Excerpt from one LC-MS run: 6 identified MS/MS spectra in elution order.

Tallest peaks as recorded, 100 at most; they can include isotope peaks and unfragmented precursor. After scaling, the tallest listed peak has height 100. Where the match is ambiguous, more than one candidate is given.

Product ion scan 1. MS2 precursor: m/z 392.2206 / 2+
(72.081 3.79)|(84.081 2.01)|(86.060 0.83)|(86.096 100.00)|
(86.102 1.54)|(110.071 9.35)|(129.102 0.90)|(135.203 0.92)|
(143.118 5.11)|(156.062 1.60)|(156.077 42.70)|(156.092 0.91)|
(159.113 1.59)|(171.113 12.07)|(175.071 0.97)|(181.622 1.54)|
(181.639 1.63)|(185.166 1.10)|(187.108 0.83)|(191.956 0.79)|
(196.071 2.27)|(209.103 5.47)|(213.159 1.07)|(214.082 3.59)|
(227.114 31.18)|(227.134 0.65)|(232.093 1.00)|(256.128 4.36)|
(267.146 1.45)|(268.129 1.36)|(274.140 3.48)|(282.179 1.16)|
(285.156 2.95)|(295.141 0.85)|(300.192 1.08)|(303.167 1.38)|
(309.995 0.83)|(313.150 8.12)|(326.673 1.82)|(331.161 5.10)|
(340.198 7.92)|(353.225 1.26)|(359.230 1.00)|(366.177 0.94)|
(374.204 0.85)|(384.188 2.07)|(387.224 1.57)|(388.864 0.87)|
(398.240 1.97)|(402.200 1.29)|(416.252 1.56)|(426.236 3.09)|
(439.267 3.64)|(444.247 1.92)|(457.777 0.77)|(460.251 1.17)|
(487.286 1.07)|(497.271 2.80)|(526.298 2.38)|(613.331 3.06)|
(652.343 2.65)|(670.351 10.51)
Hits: {"IGSSVIAH": "99%"}
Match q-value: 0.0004
Labelled peaks:
86.10: L/I immonium
156.08: y1
227.11: y2
171.11: b2
670.35: y7
110.07: H immonium
340.20: y3
209.10: y2-18
143.12: a2
331.16: internal GSSV
256.13: internal SSV-18
72.08: V immonium
439.27: y4
214.08: internal GSS-18
274.14: internal SSV
426.24: b5-18
613.33: y6
652.34: y7-18
526.30: y5
444.25: b5
326.67: y7-18^2
159.11: internal SV-28
387.22: internal SSVI
416.25: a5
282.18: internal SVI-18
185.17: internal VI-28
300.19: internal SVI
213.16: internal VI
232.09: internal GSS
175.07: internal SS
187.11: internal SV

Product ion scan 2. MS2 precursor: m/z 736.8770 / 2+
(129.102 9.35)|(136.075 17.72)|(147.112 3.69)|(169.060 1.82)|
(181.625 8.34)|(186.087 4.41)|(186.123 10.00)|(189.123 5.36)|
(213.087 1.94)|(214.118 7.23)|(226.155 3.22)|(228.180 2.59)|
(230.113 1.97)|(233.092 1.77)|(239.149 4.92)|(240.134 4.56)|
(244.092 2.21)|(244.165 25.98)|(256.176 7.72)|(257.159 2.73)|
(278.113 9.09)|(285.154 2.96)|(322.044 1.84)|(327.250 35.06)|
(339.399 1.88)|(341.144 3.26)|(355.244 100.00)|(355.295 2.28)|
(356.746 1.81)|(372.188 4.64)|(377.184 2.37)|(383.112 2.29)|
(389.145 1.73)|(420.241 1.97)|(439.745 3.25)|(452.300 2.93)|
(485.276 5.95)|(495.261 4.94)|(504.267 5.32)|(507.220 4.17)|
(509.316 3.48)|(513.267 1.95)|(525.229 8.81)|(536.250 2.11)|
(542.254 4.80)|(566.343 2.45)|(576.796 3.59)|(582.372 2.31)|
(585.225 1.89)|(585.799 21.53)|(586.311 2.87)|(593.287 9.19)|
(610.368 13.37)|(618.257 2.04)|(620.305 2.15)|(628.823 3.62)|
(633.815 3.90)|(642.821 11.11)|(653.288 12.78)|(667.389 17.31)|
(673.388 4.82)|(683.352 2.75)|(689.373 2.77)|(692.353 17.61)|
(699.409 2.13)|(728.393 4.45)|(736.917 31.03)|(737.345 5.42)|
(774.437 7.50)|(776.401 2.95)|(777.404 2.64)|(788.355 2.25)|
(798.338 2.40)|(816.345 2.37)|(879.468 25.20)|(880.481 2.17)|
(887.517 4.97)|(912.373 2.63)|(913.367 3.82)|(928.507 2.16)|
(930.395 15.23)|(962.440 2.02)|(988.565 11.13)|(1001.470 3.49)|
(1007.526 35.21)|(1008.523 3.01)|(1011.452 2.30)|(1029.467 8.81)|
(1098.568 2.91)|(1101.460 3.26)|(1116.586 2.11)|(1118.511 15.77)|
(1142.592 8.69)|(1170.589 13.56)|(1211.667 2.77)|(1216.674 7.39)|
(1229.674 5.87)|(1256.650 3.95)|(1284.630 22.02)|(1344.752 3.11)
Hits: {"RVVPGTGPDQYNVA": "99%"}
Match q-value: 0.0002
Labelled peaks:
355.24: b3
1007.53: b10
327.25: a3
879.47: b9
1284.63: b12
585.80: b11^2
136.08: Y immonium
692.35: b13^2
667.39: b7
1118.51: y11
1170.59: b11
610.37: b6
642.82: b12^2
186.12: internal NV-28
278.11: internal YN
525.23: internal PGTGPD
1142.59: a11
256.18: b2
214.12: internal NV
189.12: y2
504.27: b10^2
495.26: b10-18^2
239.15: b2-17
633.82: b12-18^2
576.80: b11-18^2
509.32: b5
341.14: internal PDQ
1008.52: b10 13C
285.15: y3-18
452.30: b4
683.35: b13-18^2
228.18: a2
377.18: internal YNV
582.37: a6
788.36: y7-18
244.09: internal DQ
213.09: internal PD

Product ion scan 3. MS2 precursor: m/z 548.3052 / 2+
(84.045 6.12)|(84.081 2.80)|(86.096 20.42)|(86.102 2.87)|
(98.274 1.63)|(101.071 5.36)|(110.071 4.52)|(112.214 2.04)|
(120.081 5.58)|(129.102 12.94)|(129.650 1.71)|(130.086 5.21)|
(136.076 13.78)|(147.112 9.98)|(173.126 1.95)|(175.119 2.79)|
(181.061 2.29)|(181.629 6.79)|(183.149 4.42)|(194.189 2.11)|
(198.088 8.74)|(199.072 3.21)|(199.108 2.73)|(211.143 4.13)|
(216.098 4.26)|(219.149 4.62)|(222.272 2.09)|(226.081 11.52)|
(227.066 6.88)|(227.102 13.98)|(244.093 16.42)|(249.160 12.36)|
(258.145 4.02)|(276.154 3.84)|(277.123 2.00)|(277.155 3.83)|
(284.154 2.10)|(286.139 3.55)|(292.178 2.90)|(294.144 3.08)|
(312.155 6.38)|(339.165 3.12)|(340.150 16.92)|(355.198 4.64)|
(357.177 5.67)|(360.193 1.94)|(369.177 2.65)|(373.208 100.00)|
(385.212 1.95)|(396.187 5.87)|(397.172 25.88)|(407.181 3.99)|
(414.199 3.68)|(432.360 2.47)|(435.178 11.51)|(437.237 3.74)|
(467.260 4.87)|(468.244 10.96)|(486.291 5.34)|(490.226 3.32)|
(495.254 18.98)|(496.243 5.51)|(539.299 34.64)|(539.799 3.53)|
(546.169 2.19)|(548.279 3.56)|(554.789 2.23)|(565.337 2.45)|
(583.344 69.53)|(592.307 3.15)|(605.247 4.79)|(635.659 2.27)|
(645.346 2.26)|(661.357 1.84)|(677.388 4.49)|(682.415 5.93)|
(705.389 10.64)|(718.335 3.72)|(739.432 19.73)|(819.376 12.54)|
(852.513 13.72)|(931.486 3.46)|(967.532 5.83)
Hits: {"QDLGVPLPEK": "99%"}
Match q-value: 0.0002
Protein match: Protein TAB2 homolog, chloroplastic (ATAB2, Q9SFB3)
Labelled peaks:
373.21: y3
583.34: y5
539.30: parent-18^2
397.17: b4-17
86.10: L/I immonium
739.43: y7
495.25: b5-18
340.15: b3-17
244.09: b2
227.10: internal PE
852.51: y8
129.10: y1-18
226.08: b2-18
705.39: b7-18
147.11: y1
227.07: b2-17
84.05: E-18 immonium
682.42: y6
396.19: b4-18
967.53: y9
357.18: b3
496.24: b5-17
101.07: a1
486.29: y4
130.09: y1-17
355.20: y3-18
183.15: internal PL-28
216.10: a2
211.14: internal PL
258.15: y2-18
276.15: y2
437.24: internal PLPE
414.20: b4
286.14: internal DLG
539.80: parent-18^2 13C
931.49: b9-18
592.31: b6-18
339.17: b3-18
292.18: y5^2
84.08: K-17 immonium
199.11: internal PE-28
565.34: y5-18

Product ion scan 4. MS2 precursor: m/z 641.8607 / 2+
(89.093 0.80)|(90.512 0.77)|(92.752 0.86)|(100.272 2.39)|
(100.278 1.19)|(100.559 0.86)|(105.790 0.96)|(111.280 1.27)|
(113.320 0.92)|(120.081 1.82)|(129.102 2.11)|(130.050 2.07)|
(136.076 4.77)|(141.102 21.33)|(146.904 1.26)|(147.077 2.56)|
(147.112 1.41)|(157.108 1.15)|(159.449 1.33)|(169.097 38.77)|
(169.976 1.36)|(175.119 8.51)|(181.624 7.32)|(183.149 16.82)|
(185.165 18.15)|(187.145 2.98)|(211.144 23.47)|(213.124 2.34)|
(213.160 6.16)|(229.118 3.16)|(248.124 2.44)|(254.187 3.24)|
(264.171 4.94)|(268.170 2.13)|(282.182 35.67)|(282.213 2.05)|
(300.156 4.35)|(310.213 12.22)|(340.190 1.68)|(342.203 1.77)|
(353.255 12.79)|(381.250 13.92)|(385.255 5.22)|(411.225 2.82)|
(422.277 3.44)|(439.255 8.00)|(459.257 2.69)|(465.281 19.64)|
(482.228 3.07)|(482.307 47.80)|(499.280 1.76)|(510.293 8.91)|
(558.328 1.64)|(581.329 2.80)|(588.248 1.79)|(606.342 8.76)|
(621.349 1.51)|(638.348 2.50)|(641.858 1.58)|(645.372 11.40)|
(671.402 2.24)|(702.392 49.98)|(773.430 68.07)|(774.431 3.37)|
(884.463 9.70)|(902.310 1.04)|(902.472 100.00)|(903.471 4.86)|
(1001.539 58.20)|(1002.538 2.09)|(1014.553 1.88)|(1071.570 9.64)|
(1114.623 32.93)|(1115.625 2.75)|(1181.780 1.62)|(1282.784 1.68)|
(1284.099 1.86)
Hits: {"APLVEAGYPPLR": "99%"}
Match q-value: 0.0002
Protein match: DEAD-box ATP-dependent RNA helicase 35 (RH35, Q9LU46)
Labelled peaks:
902.47: y8
773.43: y7
1001.54: y9
702.39: y6
482.31: y4
169.10: b2
282.18: b3
1114.62: y10
211.14: internal PL
141.10: a2
465.28: y4-17
185.17: internal LV-28
183.15: internal PL-28
381.25: b4
353.26: a4
310.21: internal PLV
645.37: y5
884.46: y8-18
510.29: b5
606.34: y11^2
175.12: y1
439.26: internal PLVE
213.16: internal LV
385.26: y3
264.17: b3-18
903.47: y8 13C
136.08: Y immonium
300.16: internal VEA
774.43: y7 13C
254.19: a3
229.12: internal VE
581.33: b6
1115.63: y10 13C
638.35: b7
1002.54: y9 13C
342.20: internal LVE
641.86: parent^2
157.11: y1-18

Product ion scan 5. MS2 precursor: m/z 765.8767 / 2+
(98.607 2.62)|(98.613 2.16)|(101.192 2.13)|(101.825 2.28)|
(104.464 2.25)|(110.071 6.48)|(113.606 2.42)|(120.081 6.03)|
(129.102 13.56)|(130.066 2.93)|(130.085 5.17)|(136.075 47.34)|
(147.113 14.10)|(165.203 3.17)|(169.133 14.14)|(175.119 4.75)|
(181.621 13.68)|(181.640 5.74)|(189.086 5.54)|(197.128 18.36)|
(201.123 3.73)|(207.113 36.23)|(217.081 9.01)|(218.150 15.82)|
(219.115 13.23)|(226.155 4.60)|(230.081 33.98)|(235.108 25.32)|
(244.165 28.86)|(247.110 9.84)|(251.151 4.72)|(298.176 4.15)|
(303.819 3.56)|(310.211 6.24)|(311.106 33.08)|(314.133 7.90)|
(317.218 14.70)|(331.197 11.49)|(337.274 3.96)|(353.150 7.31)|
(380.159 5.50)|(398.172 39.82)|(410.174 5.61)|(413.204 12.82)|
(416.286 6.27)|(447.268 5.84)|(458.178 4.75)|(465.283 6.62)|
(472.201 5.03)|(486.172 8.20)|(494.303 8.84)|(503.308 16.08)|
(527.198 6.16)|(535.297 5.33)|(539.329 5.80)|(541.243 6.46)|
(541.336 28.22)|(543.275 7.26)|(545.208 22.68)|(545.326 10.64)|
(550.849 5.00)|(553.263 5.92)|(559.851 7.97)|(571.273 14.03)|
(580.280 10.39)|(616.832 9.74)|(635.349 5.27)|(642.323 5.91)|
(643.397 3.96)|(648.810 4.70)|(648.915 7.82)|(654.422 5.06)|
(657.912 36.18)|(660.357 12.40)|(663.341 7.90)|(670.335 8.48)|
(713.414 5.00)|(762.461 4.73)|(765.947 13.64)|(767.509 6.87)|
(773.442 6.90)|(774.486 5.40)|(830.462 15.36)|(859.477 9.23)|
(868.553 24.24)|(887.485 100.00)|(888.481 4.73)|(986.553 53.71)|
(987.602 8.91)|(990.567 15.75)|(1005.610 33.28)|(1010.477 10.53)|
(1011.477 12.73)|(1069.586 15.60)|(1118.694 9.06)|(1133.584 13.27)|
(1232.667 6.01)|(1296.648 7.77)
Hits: {"SFYM(ox)VGGIDEVVAK": "99%"}
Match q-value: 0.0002
Labelled peaks:
887.49: y9
986.55: y10
136.08: Y immonium
398.17: b3
207.11: a2
235.11: b2
545.21: b4
218.15: y2
1069.59: y11-64
830.46: y8
317.22: y3
147.11: y1
129.10: y1-18
1133.58: y11
660.36: y6
545.33: y5
580.28: b5-64
1296.65: y12
773.44: y7
416.29: y4
527.20: b4-18
120.08: F immonium
410.17: internal YM(ox)V
380.16: b3-18
130.09: y1-17
458.18: internal FYM(ox)
888.48: y9 13C
201.12: y2-17

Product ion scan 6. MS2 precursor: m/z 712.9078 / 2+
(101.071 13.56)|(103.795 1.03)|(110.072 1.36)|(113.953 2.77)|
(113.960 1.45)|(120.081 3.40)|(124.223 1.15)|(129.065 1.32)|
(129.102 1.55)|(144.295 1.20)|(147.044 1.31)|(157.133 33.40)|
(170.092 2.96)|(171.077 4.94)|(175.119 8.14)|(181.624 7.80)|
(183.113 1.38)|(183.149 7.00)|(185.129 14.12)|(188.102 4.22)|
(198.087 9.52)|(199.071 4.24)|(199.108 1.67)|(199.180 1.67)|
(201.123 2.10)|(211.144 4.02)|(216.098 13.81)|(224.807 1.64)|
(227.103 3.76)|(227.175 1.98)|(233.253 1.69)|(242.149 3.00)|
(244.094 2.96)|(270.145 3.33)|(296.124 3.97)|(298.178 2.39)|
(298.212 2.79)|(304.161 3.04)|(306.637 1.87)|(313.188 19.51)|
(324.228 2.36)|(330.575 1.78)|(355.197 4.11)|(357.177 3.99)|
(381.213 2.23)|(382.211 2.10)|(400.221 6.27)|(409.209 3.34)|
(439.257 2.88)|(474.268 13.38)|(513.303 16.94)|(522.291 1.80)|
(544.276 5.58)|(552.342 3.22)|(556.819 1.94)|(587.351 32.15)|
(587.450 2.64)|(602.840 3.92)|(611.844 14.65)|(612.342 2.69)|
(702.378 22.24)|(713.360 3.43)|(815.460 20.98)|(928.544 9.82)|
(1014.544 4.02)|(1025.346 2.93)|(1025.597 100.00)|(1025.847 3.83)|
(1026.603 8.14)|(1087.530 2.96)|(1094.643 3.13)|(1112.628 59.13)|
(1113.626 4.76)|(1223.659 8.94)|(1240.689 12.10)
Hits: {"AIQSPLLDIGIER": "99%"}
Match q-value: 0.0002
Labelled peaks:
1025.60: y9
1112.63: y10
157.13: a2
587.35: y5
702.38: y6
815.46: y7
313.19: b3
513.30: y9^2
611.84: y11-18^2
185.13: b2
216.10: internal QS
101.07: Q immonium
474.27: y4
1240.69: y11
928.54: y8
198.09: internal QS-18
1223.66: y11-17
175.12: y1
1026.60: y9 13C
183.15: internal PL-28
400.22: b4
1113.63: y10 13C
188.10: internal QS-28
211.14: internal PL
552.34: internal PLLDI
304.16: y2
242.15: internal IQ
439.26: internal PLLD
612.34: y11-18^2 13C
298.18: internal SPL
324.23: internal PLL
382.21: b4-18
227.18: internal LL
556.82: y10^2
199.18: internal LL-28

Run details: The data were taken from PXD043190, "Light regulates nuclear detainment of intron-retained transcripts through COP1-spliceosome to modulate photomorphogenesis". The origin of the sample is Arabidopsis thaliana. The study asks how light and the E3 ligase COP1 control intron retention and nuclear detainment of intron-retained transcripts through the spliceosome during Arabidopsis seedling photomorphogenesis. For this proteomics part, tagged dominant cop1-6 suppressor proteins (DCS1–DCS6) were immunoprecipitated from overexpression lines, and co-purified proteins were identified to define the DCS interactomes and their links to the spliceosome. The protein sample was treated with trypsin for digestion. Measured on Orbitrap Fusion (HCD).